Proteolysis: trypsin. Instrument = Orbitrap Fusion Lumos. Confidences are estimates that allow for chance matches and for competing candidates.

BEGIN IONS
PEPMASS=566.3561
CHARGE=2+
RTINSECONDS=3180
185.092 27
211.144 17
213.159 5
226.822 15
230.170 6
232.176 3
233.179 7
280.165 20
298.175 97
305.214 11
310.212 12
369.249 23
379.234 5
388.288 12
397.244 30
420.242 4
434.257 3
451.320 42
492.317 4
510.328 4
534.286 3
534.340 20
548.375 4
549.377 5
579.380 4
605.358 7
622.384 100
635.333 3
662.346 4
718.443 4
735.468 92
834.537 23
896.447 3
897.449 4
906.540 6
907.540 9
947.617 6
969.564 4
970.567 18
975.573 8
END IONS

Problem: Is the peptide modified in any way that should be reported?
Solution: Yes. Present: a TMTpro tag on K8.

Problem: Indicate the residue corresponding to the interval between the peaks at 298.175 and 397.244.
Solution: Observed 99.069, residue mass 99.068, matched to valine (V).

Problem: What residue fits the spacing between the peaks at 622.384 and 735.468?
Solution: The gap amounts to 113.084; the matching residue is leucine or isoleucine (L/I) at residue mass 113.084.

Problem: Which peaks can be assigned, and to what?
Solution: 185.092 b2 | 211.144 internal PL | 213.159 internal LV | 280.165 b3-H2O | 298.175 b3 | 305.214 cleaved tag | 310.212 internal PLV | 369.249 a4 | 379.234 b4-H2O | 397.244 b4 | 451.320 y1 | 492.317 b5-H2O | 510.328 b5 | 605.358 y3-NH3 | 622.384 y3 | 718.443 y4-NH3 | 735.468 y4 | 834.537 y5 | 947.617 y6

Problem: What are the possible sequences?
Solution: SPLVLGNK[TMTpro]
Estimated confidence: 99%

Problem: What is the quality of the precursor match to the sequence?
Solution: Calculated m/z: 566.3565; error: -0.7 ppm.

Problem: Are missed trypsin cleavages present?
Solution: Zero.